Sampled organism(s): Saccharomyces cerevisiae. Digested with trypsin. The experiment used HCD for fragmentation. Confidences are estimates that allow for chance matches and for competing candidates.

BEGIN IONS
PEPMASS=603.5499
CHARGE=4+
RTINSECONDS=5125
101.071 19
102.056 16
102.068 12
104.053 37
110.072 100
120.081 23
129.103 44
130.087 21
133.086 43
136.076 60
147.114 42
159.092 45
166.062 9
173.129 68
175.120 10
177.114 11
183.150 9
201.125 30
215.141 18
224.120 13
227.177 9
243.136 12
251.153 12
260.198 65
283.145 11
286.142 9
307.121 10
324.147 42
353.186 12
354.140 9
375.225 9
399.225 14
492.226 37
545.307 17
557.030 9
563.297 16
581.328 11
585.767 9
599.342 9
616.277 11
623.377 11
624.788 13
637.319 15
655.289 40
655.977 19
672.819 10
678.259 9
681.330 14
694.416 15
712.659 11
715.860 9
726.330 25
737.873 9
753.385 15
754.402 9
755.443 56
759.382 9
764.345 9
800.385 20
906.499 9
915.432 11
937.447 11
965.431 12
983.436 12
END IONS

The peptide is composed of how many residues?
Residues: 19.

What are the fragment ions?
110.072: immonium H | 260.198: y2 | 136.076: immonium Y | 159.092: immonium W | 129.103: y1-18 | 324.147: b2 | 147.114: y1 | 120.081: immonium F | 130.087: y1-17 | 800.385: y6 | 102.056: immonium E | 637.319: y5 | 681.330: b11^2+ | 624.788: b10^2+ | 937.447: y7 | 354.140: int. SHE | 375.225: y3 | 737.873: b12^2+ | 764.345: b6-18 | 557.030: y18^4+

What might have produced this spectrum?
WHLEDTLSHELIHYFDDLK
Probability correct: 99%
Looks chimeric with: APIEVLAETMPILEQR, 3+, precursor 604.00. Ions: 175.120: y1 | 545.307: y4 | 623.377: b6 | 694.416: b7 | 755.443: y6